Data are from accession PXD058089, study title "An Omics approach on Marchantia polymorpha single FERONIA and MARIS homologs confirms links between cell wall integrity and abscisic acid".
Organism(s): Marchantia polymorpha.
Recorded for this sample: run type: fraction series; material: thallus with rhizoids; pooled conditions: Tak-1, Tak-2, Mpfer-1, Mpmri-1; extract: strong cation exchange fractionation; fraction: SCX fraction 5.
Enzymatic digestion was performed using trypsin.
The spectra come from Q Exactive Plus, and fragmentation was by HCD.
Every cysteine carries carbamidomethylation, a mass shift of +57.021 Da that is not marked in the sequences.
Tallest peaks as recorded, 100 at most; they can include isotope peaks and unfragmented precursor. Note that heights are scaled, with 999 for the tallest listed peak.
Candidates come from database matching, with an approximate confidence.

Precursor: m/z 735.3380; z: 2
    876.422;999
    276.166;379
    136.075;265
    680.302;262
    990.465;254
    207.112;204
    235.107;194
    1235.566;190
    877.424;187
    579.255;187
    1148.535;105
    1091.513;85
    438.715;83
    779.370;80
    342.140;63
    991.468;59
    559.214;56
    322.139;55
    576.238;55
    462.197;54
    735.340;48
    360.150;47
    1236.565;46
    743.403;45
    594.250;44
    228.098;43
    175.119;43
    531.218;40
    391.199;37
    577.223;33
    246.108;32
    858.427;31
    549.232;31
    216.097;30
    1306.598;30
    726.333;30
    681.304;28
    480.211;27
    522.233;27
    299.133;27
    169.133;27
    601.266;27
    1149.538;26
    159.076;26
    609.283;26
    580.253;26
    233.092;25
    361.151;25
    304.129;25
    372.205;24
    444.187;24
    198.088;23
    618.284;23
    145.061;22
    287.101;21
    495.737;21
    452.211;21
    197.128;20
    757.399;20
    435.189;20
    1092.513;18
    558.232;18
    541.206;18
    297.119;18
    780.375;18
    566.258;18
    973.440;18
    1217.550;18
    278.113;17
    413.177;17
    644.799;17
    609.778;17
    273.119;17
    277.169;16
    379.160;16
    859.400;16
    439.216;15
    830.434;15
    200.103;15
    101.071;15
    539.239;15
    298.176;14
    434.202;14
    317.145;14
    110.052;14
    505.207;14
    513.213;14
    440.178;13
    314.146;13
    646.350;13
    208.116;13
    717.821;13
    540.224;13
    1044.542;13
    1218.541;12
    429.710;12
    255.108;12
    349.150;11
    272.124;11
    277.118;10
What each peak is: y1 +R 175.119, y2 +T 276.166, y4 +MD 522.233, y5 +G 579.255, y6 +T 680.302, y7 +V 779.370, y8 +P 876.422, y8^2+ 438.715, y9 +N 990.465, y9^2+ 495.737, y10 +T 1091.513, y11 +G 1148.535, y12 +S 1235.566, y12^2+ 618.284, y13 +A 1306.598, b2 +YA 235.107, b3 +S 322.139, b4 +G 379.160, b5 +T 480.211, b6 +N 594.250, y4-NH3 505.207, y8-NH3 859.400, y8-H2O^2+ 429.710, y9-NH3 973.440, y11-NH3^2+ 566.258, y12-H2O 1217.550, y12-H2O^2+ 609.283, y13-H2O^2+ 644.799, b3-H2O 304.129, b5-H2O 462.197, b6-H2O 576.238, b6-NH3 577.223, a2 207.112, a5 452.211, p-H2O^2+ 726.333, p^2+ 735.340, int SG 145.061, int AS 159.076, int PV-CO 169.133, int PV 197.128, int TN-H2O 198.088, int TN 216.097, int SGT-H2O 228.098, int SGT 246.108, int GTN-H2O 255.108, int GTN 273.119, int PVT 298.176, int ASGT 317.145, int SGTN 360.150, int PVTGMD 601.266, Imm-Y 136.075, a2 isotope 208.116, y2 isotope 277.169, int SGTN isotope 361.151, y8^2+ isotope 439.216, y5 isotope 580.253, y6 isotope 681.304, y7 isotope 780.375, y8 isotope 877.424, y9 isotope 991.468, y10 isotope 1092.513, y11 isotope 1149.538, y12 isotope 1236.565
Plausible peptides:
- YASGTNPVTGMDTR (confidence 0.99)
Modified residues: none
Molecular formula: C60H96N18O23S
Explained intensity: 86%
Source protein: Thylakoid lumenal protein TL20.3, chloroplastic (AXG93_2556s1120, A0A176VEU9)
Organism: Marchantia polymorpha
Stretches of unproven order: M11-D12